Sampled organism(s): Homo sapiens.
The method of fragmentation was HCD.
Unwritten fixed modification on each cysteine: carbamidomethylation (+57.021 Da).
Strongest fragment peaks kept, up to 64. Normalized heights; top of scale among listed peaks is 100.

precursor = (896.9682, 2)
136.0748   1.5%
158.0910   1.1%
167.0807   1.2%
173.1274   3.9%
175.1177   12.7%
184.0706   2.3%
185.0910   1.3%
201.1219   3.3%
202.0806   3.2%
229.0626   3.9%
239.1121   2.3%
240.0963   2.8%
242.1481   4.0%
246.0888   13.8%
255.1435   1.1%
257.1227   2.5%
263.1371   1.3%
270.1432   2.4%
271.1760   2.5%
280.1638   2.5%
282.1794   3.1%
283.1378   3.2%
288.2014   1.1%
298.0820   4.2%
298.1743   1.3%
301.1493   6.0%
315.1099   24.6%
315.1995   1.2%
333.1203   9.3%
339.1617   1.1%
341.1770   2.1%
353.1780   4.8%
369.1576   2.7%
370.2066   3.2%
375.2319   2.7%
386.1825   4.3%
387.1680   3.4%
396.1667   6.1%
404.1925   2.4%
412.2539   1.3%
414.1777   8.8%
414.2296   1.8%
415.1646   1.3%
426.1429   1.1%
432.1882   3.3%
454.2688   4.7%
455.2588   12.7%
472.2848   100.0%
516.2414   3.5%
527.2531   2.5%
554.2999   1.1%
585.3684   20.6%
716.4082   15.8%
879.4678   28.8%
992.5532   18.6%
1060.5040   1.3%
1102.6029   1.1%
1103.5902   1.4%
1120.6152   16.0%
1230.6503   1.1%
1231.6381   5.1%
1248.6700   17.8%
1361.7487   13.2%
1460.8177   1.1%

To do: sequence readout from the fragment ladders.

At charge 2+, a precursor m/z of 896.9682 gives a neutral mass of 1791.922 Da.

The y ions, taken from the C-terminus, build up from water plus a proton (19.018):
y1 175.1177: +156.0999 = R
y2 288.2014: +113.0837 = L/I
y3 375.2319: +87.0305 = S
y4 472.2848: +97.0529 = P
y5 585.3684: +113.0836 = L/I
y6 716.4082: +131.0398 = M
y7 879.4678: +163.0596 = Y
y8 992.5532: +113.0854 = L/I
y9 1120.6152: +128.0620 = Q
y10 1248.6700: +128.0548 = Q
y11 1361.7487: +113.0787 = L/I
y12 1460.8177: +99.0690 = V
Going from the last y ion to the whole peptide (MH+): 332.11 = residues not identified by this step

b ladder, starting at 1.007 for a proton, read from the N-terminus:
b2 246.0888: +245.0815 = a mass that would fit M + N
b3 333.1203: +87.0315 = S
b4 432.1882: +99.0679 = V

These singly charged ions give only part of the sequence: [245.0815]SVLQQLYMLPSLR. L = Leu or Ile.

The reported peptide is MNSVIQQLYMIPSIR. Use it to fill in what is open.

245.0815 Da is MN, whose residues add up to 245.083.
The peptide's calculated mass is 1791.938 Da.

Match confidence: 0.99
Matched peaks: 175.1177 y1, 288.2014 y2, 375.2319 y3, 472.2848 y4, 585.3684 y5, 716.4082 y6, 879.4678 y7, 992.5532 y8, 1120.6152 y9, 1248.6700 y10, 1361.7487 y11, 1460.8177 y12, 246.0888 b2, 333.1203 b3, 432.1882 b4, 158.0910 y1-NH3, 271.1760 y2-NH3, 455.2588 y4-NH3, 1102.6029 y9-H2O, 1103.5902 y9-NH3, 1230.6503 y10-H2O, 1231.6381 y10-NH3, 229.0626 b2-NH3, 315.1099 b3-H2O, 414.1777 b4-H2O, 415.1646 b4-NH3, 1060.5040 b9-NH3, 404.1925 a4, 167.0807 internal-PS-H2O, 173.1274 internal-SI-CO, 184.0706 internal-NS-H2O, 185.0910 internal-PS, 201.1219 internal-SI, 202.0806 internal-NS, 242.1481 internal-IQ, 257.1227 internal-QQ, 280.1638 internal-IPS-H2O, 283.1378 internal-NSV-H2O, 298.1743 internal-IPS, 301.1493 internal-NSV, 370.2066 internal-IQQ, 414.2296 internal-NSVI, 136.0748 imm. Y